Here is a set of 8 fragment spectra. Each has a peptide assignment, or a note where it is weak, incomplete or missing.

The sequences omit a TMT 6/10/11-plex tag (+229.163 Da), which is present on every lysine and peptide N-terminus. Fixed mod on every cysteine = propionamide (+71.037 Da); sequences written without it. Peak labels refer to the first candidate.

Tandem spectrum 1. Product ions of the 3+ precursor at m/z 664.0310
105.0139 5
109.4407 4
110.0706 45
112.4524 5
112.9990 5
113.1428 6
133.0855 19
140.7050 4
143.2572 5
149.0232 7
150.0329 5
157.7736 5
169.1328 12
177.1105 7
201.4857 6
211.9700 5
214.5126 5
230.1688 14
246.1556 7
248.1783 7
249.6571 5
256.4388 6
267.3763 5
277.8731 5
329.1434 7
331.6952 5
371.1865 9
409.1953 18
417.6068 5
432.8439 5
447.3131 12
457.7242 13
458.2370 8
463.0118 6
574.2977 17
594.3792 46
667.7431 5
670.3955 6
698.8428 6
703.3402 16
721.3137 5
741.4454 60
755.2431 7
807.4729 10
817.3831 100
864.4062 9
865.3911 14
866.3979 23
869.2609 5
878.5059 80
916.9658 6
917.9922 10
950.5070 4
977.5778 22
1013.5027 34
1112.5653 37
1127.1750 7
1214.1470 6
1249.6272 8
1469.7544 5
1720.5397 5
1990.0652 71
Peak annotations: -
Proposed peptide: no peptide assigned
Observed mass: 1989.071 Da

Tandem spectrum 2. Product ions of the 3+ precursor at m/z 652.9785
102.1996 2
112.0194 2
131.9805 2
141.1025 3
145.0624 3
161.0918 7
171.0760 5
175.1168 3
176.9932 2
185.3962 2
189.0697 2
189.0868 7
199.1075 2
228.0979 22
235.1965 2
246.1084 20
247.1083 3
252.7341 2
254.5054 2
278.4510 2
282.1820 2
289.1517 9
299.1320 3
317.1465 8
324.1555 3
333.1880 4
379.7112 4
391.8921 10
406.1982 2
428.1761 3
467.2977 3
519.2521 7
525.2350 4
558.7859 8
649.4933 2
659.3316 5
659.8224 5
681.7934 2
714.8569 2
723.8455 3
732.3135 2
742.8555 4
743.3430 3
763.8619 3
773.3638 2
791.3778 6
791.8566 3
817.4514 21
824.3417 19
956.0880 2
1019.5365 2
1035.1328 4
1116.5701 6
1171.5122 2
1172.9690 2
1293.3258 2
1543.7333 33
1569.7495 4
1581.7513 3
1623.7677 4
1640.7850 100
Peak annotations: -
Proposed peptide: unidentified
Observed mass: 1955.914 Da

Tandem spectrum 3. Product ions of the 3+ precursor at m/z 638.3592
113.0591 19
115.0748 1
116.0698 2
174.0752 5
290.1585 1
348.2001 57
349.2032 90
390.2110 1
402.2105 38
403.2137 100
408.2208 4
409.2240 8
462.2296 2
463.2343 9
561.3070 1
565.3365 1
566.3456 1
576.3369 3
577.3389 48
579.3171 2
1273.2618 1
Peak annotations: -
Proposed peptide: unidentified
Observed mass: 1912.056 Da

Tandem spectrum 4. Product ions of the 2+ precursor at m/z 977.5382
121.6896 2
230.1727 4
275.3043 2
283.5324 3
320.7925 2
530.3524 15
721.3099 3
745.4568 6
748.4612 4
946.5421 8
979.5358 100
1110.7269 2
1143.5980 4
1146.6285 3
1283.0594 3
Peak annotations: -
Proposed peptide: no reliable match
Observed mass: 1953.062 Da

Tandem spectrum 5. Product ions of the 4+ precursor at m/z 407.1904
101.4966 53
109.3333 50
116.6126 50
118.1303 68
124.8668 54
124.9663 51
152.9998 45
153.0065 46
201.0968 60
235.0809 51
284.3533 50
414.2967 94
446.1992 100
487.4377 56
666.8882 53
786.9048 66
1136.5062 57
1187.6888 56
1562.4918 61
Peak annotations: -
Proposed peptide: no reliable match
Observed mass: 1624.732 Da

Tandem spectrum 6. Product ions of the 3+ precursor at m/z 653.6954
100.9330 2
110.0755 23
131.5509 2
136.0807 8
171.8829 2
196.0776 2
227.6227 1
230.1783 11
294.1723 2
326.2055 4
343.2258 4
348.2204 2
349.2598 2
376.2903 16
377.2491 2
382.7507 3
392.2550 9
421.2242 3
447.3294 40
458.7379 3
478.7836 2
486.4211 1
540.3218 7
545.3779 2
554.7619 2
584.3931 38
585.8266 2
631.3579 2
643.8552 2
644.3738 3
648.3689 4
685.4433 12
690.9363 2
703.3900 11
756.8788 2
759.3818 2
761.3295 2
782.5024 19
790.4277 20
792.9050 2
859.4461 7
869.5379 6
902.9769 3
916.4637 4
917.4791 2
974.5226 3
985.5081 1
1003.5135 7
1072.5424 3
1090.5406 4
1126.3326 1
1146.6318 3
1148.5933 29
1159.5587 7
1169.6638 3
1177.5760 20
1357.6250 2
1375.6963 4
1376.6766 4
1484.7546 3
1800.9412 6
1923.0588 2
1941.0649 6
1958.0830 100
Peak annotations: -
Proposed peptide: no peptide assigned
Observed mass: 1958.064 Da

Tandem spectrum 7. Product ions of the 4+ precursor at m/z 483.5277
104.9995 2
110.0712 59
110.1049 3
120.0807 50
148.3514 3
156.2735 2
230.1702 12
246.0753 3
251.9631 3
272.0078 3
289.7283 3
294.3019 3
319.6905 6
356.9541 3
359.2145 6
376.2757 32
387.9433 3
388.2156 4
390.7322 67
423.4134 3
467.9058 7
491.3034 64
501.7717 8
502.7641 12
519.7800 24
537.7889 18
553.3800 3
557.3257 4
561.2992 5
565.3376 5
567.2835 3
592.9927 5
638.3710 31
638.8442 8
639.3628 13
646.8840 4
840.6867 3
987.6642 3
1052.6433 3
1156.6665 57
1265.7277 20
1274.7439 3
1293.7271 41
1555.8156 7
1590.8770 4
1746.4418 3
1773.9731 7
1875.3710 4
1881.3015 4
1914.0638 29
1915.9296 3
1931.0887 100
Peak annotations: y1 +K = 376.2757, y2 +D = 491.3034, y3 +F = 638.3710, y3^2 = 319.6905, y4^2 +H = 388.2156, b1 +E = 359.2145, b8 = 1156.6665, b9 +H = 1293.7271, b11 +FD = 1555.8156, a9 = 1265.7277, precursor = 1931.0887, H immonium = 110.0712, F immonium = 120.0807, intact tag = 230.1702
Proposed peptide: EFRLPIGNHFDK
How sure: 0.65
Other possibilities: none of these - 0.35
Observed mass: 1930.082 Da

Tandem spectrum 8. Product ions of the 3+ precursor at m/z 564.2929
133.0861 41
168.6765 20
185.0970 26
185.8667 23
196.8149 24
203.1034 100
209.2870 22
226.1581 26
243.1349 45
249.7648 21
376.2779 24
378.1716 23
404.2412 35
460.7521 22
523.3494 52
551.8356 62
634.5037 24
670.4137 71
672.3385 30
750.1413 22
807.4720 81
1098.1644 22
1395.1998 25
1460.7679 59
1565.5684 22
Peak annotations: -
Proposed peptide: none found
Observed mass: 1689.857 Da

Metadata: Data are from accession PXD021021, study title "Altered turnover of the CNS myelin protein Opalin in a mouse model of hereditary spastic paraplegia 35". In terms of species, the sample is from Mus musculus. Myelin purified from brain by sucrose gradient; acetone precipitation, DTT reduction, acrylamide alkylation, trypsin digestion, TMTsixplex labelling, OFFGEL fractionation (12 fractions), StageTip desalting; Easy-nLC C18 60 min gradient, Orbitrap Velos HCD top10. Peptides were generated by digestion with trypsin. Recorded on LTQ Orbitrap Velos. Multiply charged fragments may be listed at their singly charged m/z, since the data were charge-deconvoluted.